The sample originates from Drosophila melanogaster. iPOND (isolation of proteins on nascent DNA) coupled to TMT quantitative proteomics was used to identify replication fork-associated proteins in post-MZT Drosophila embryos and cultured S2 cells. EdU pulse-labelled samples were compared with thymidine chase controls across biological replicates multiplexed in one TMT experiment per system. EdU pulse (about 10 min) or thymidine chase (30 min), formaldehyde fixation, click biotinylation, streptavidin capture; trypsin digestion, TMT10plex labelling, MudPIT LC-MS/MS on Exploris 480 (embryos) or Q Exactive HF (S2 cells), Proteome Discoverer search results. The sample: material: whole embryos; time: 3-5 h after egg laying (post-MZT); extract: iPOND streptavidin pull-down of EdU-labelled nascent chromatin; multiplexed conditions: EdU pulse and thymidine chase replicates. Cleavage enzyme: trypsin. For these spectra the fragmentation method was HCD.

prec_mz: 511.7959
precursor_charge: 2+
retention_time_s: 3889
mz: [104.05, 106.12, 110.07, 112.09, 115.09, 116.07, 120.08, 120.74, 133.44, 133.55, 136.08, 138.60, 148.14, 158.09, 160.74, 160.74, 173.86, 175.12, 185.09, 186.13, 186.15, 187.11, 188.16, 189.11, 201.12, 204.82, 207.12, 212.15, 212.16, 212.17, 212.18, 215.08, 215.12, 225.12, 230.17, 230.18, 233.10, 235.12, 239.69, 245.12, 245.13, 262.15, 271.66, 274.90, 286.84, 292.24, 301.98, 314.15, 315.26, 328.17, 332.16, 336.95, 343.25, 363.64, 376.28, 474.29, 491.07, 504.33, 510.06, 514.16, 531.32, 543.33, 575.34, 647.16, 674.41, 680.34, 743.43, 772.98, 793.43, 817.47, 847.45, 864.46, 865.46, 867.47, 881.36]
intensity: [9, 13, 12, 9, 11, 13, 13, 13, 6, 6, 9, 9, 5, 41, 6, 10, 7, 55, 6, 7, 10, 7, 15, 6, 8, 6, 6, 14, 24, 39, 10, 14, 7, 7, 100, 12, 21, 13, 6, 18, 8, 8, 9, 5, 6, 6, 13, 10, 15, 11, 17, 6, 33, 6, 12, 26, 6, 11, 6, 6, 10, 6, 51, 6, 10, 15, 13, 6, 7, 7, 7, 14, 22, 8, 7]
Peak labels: 175.12: y1 +R | 262.15: y2 +S | 680.34: y6 | 343.25: b1 +[TMT6plex]-L | 474.29: b2 +M | 575.34: b3 +T | 674.41: b4 +V | 158.09: y1-NH3 | 245.12: y2-NH3 | 332.16: y3-NH3 | 743.43: b5-H2O | 315.26: a1 | 104.05: M immonium | 112.09: R-NH3 immonium | 230.17: cleaved tag
Suggested sequence: [TMT6plex]-LMTVSSR (0.98)
PTMs: a TMT 6/10/11-plex tag on the N-terminus
Chemical formula: C40[13C]4H80N11[15N]O13S
Monoisotopic mass: 1021.5793 Da
Precursor mass error: -2.0 ppm
Intensity explained: 42%
Protein match: Condensin complex subunit 1 (Cap-D2, Q9VAJ1)
Protein's organism: Drosophila melanogaster
Observed mass: 1021.577 Da
Stretches of unproven order: none